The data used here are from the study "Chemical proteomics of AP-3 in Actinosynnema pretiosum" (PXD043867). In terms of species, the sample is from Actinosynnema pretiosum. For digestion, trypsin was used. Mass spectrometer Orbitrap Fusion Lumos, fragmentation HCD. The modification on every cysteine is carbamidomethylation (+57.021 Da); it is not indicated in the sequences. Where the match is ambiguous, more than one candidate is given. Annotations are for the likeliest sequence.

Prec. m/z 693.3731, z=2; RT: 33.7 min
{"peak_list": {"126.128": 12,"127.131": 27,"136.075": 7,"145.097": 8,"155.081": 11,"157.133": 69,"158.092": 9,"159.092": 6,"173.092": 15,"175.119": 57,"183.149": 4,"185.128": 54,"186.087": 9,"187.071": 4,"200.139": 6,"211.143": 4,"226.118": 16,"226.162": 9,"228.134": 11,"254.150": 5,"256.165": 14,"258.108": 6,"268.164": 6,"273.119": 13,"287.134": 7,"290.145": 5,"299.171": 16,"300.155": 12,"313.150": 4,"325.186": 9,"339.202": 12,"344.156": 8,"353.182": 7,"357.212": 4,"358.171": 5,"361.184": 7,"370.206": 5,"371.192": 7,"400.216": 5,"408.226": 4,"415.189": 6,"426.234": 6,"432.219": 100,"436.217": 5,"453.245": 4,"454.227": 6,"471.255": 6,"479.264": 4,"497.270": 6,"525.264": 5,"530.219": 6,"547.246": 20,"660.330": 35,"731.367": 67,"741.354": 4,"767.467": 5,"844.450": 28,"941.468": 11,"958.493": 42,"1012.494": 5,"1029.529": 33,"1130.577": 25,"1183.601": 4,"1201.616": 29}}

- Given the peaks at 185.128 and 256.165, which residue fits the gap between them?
  Measured gap 71.037 versus residue mass 71.037: a match to alanine (A).

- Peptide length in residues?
  The peptide has 14 residues.

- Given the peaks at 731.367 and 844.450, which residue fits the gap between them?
  The gap amounts to 113.083; the matching residue is leucine or isoleucine (L/I) at residue mass 113.084.

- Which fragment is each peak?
  y1	175.119
y2	290.145
y3	361.184
y4	432.219
y5	547.246
y6	660.330
y7	731.367
y8	844.450
y9	958.493
y10	1029.529
y11	1130.577
y12	1201.616
b2	185.128
b3	256.165
b4	357.212
y1-NH3	158.092
y2-NH3	273.119
y3-NH3	344.156
y4-NH3	415.189
y5-NH3	530.219
y9-NH3	941.468
y10-NH3	1012.494
y12-H2O	1183.601
b4-H2O	339.202
b6-NH3	525.264
a2	157.133
internal AT-CO	145.097
internal AT-H2O	155.081
internal AT	173.092
internal AN	186.087
internal DA	187.071
internal NL-CO	200.139
internal NL	228.134
internal DAA	258.108
internal TAN	287.134
internal ANL	299.171
internal ALD	300.155
internal ATAN	358.171
internal ANLA	370.206
internal ALDA	371.192
internal TANL	400.216

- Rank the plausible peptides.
  AIATANLALDAADR (prob. 0.99)

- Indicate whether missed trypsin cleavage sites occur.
  None were missed.